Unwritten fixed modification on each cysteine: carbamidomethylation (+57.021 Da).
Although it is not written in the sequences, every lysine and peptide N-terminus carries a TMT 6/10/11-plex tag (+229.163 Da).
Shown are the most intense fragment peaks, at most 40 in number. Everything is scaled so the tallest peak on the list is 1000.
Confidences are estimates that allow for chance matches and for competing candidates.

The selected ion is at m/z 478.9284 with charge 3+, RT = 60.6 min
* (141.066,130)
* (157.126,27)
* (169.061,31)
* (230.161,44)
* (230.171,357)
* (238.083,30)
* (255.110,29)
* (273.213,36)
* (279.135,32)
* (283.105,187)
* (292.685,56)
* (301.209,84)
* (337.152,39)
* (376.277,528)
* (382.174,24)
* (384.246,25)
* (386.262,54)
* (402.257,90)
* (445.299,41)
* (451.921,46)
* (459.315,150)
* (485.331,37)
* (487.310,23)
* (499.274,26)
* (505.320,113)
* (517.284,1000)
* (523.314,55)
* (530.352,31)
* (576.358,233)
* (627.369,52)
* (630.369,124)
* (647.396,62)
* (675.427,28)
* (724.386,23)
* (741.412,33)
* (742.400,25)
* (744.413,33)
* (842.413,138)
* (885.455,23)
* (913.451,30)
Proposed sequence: ATDIND[-18.0106]AM[+15.9949]K
Chance of being right: 85%
Modified residues: dehydration on D6 and oxidation on M8; Molecular formula: C55[13C]8H105N13[15N]2O20S; Calculated mass: 1433.7590 Da; Share of listed intensity explained: 72%; Cleavages seen: 7 of 8; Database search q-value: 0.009; Species: Desulfitobacterium hafniense; Order taken from the database: D6-A7
Assigned peaks:
376.277 → y1
523.314 → y2
301.209 → b1
402.257 → b2
517.284 → b3
630.369 → b4
744.413 → b5
459.315 → y2-64
530.352 → y3-64
627.369 → y4-64
741.412 → y5-64
384.246 → b2-18
499.274 → b3-18
273.213 → a1
141.066 → internal D[-18.0106]A-28
169.061 → internal D[-18.0106]A
283.105 → internal ND[-18.0106]A
230.171 → tag ion

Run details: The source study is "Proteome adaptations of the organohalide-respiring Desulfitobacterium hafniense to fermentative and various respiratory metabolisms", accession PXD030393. Sample species: Desulfitobacterium hafniense DCB-2. Experimental condition: strain: DCB-2; material: cells; extract: OFF-Gel peptide fraction; fraction: 01. The enzyme used for digestion was trypsin. The instrument was Orbitrap Fusion Lumos, and the fragmentation method was HCD.